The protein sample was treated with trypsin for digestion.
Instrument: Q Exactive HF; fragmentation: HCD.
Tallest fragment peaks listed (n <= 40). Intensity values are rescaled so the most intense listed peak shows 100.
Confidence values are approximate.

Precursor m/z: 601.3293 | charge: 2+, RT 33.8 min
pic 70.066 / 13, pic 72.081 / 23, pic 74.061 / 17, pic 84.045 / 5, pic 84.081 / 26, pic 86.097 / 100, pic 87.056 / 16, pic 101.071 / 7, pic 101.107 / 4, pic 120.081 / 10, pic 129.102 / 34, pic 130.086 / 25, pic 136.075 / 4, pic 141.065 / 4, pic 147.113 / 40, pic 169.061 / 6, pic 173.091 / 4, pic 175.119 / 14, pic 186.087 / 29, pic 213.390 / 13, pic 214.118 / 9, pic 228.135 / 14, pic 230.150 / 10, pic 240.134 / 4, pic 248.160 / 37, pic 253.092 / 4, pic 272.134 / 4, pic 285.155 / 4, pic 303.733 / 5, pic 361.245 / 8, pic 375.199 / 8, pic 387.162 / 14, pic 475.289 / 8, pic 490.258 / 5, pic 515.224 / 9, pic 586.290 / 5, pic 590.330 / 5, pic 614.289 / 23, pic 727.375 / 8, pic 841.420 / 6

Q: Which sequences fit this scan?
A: RDDQVINLTK, 0.99

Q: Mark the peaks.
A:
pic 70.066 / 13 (?), pic 72.081 / 23 (imm V), pic 74.061 / 17 (imm T), pic 84.045 / 5 (imm Q-17), pic 84.081 / 26 (imm K-17), pic 86.097 / 100 (imm L/I), pic 87.056 / 16 (imm N), pic 101.071 / 7 (imm Q), pic 101.107 / 4 (imm K), pic 120.081 / 10 (?), pic 129.102 / 34 (y1-18), pic 130.086 / 25 (y1-17), pic 136.075 / 4 (?), pic 141.065 / 4 (?), pic 147.113 / 40 (y1), pic 169.061 / 6 (?), pic 173.091 / 4 (?), pic 175.119 / 14 (?), pic 186.087 / 29 (?), pic 213.390 / 13 (?), pic 214.118 / 9 (?), pic 228.135 / 14 (internal QV), pic 230.150 / 10 (y2-18), pic 240.134 / 4 (?), pic 248.160 / 37 (y2), pic 253.092 / 4 (?), pic 272.134 / 4 (b2), pic 285.155 / 4 (?), pic 303.733 / 5 (?), pic 361.245 / 8 (y3), pic 375.199 / 8 (?), pic 387.162 / 14 (b3), pic 475.289 / 8 (y4), pic 490.258 / 5 (?), pic 515.224 / 9 (b4), pic 586.290 / 5 (?), pic 590.330 / 5 (?), pic 614.289 / 23 (b5), pic 727.375 / 8 (b6), pic 841.420 / 6 (b7)

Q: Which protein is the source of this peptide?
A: OmpR family (FTRO_0060220, A0A3F3H287), residues 149 to 158.

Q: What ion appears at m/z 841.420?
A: The identity of the m/z 841.420 peak is b7: the first 7 residues (RDDQVIN), charge 1+.

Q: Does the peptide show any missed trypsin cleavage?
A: Cleavage did not occur after R1; the total is 1.

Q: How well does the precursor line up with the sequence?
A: m/z (calc) = 601.3304; error = -1.8 ppm.